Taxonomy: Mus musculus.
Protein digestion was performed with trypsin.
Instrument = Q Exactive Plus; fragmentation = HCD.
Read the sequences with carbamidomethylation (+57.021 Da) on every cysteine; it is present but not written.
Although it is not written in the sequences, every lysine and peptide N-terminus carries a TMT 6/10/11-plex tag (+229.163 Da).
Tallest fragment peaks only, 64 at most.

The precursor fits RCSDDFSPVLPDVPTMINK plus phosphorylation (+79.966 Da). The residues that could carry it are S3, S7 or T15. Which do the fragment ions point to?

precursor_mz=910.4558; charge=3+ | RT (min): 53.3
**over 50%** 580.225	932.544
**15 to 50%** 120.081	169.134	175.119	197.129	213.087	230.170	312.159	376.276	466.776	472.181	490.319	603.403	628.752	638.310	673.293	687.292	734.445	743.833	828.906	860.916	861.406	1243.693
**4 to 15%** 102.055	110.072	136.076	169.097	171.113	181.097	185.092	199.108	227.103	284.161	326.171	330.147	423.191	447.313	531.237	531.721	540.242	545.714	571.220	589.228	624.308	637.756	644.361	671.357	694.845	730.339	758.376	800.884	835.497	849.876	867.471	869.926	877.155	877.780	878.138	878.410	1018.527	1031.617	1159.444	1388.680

The site of modification is S3; the peptide is RCS(ph)DDFSPVLPDVPTMINK. Ion(s) b5^2 at 472.181 and b6^2 at 545.714: match for S3, no match for S7. A modification at S3 accounts for b9^2 at 687.292, y6 at 932.544 and y9 at 1243.693, whereas one at T15 does not.

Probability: 99%
Fragment matches: 376.276 -> y1; 490.319 -> y2; 603.403 -> y3; 734.445 -> y4; 835.497 -> y5; 932.544 -> y6; 466.776 -> y6^2; 1031.617 -> y7; 1243.693 -> y9; 472.181 -> b5^2; 545.714 -> b6^2; 589.228 -> b7^2; 637.756 -> b8^2; 687.292 -> b9^2; 743.833 -> b10^2; 849.876 -> b12^2; 423.191 -> b5-H3PO4^2; 1159.444 -> b7-H2O; 540.242 -> b7-H3PO4^2; 580.225 -> b7-H2O^2; 628.752 -> b8-H2O^2; 638.310 -> b9-H3PO4^2; 1388.680 -> b10-H3PO4; 694.845 -> b10-H3PO4^2; 800.884 -> b12-H3PO4^2; 169.134 -> internal PV-CO; 171.113 -> internal PT-CO; 181.097 -> internal PT-H2O; 185.092 -> internal SP; 197.129 -> internal PV; 199.108 -> internal PT; 213.087 -> internal PD; 284.161 -> internal SPV; 326.171 -> internal LPD; 330.147 -> internal PTM; 120.081 -> Imm-F; 230.170 -> cleaved tag